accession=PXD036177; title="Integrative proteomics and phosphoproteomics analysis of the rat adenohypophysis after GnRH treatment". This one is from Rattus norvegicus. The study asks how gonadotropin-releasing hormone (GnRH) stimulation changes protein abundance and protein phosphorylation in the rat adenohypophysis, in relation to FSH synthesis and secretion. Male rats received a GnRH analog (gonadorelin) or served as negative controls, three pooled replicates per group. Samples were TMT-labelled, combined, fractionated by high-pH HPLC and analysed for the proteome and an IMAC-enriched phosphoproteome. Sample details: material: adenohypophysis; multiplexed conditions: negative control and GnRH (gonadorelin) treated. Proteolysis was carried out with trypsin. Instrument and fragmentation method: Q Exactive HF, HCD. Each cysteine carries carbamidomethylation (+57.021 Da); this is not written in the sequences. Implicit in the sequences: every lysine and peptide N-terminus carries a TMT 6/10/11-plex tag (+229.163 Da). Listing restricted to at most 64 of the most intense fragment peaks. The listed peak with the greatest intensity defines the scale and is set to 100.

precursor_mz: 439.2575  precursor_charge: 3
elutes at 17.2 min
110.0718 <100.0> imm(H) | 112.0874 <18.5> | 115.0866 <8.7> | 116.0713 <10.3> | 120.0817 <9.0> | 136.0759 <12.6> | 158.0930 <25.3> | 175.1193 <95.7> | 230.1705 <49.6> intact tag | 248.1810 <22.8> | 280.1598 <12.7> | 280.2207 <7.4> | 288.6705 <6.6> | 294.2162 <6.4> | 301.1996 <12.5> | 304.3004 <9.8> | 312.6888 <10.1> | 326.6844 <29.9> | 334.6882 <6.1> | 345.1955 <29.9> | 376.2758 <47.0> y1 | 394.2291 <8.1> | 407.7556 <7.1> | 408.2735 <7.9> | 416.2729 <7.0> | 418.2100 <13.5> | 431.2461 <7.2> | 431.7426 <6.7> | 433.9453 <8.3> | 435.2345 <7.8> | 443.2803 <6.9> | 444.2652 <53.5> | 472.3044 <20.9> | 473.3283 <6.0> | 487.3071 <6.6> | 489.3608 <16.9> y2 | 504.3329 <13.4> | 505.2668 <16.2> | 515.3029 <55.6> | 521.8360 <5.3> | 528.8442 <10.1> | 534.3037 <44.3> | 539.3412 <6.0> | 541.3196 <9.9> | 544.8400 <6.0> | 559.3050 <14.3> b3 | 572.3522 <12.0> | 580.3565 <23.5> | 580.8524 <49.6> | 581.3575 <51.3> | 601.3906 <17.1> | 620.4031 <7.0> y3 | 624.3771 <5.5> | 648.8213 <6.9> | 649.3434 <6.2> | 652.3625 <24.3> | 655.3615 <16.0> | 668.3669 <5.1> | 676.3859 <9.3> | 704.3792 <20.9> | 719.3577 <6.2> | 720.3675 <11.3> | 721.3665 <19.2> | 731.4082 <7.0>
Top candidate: TNNHMLK
Posterior probability: 0.90
Modifications: only the fixed ones
Formula: C51[13C]8H100N14[15N]2O15S
Error: +1.7 ppm
Share of listed intensity explained: 20%
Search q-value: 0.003
Observed mass: 1314.751 Da
Order not fixed by the main ion series: T1-N3